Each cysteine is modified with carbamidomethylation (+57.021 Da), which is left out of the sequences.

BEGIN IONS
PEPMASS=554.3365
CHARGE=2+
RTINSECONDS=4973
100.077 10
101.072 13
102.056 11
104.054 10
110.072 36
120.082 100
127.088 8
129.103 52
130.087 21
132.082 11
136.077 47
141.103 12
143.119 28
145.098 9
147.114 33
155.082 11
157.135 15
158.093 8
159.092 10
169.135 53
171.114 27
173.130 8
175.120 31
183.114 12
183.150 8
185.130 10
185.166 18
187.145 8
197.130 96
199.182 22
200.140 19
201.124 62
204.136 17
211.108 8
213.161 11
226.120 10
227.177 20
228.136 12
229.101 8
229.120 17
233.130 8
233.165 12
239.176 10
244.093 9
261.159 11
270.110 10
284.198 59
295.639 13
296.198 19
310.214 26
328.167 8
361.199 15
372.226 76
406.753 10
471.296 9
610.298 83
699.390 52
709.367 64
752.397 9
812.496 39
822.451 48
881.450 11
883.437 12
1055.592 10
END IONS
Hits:
* VPVLPMVPAGK, probability 99%
Modified residues: none
Elemental formula: C52H90N12O12S
Theoretical neutral mass: 1106.6522 Da
Mass error: +5.6 ppm
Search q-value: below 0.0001
Observed mass: 1106.658 Da
Order not shown by the fragments: V1-P2, P5-M6, P8-A9
Fragment matches: 197.130 (b2), 372.226 (y4), 169.135 (a2), 699.390 (y7), 129.103 (y1-H2O), 147.114 (y1), 310.214 (int PVL), 130.087 (y1-NH3), 296.198 (b3), 204.136 (y2), 226.120 (int PAG), 104.054 (imm(M)), 471.296 (y5)

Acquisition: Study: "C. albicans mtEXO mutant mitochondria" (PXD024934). Sample from Candida albicans. Experimental condition: material: isolated mitochondria; extract: FASP trypsin digest. The digest was prepared with trypsin. The instrument in this experiment was LTQ Orbitrap Elite; ions were fragmented by HCD.